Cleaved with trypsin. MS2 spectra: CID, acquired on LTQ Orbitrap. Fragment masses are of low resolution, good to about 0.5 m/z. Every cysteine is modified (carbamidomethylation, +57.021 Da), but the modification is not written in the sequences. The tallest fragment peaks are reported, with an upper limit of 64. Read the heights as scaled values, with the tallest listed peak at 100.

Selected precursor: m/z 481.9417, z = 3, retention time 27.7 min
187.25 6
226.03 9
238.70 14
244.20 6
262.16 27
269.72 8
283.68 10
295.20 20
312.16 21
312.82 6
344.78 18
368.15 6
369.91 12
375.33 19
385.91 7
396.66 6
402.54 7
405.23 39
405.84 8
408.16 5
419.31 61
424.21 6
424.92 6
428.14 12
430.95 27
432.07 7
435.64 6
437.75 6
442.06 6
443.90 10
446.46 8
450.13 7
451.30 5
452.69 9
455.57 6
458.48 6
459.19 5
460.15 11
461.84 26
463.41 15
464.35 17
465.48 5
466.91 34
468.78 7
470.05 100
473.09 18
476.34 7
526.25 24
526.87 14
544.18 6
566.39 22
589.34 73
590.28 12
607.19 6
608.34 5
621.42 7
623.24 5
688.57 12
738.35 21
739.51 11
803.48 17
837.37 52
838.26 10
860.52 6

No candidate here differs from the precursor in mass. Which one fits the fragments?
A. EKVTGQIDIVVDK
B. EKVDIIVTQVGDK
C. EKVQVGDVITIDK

EKVQVGDVITIDK, choice C.

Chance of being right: 99%
Fragment annotation: 238.70: y4^2+; 244.20: y2-H2O; 262.16: y2; 295.20: y5^2+; 312.16: b6-H2O^2+; 344.78: y6^2+; 369.91: b7-H2O^2+; 375.33: y3; 419.31: b8-H2O^2+; 428.14: b8^2+; 430.95: y8^2+; 476.34: y4; 566.39: b5-H2O; 589.34: y5; 590.28: y5 isotope; 688.57: y6; 803.48: y7; 860.52: y8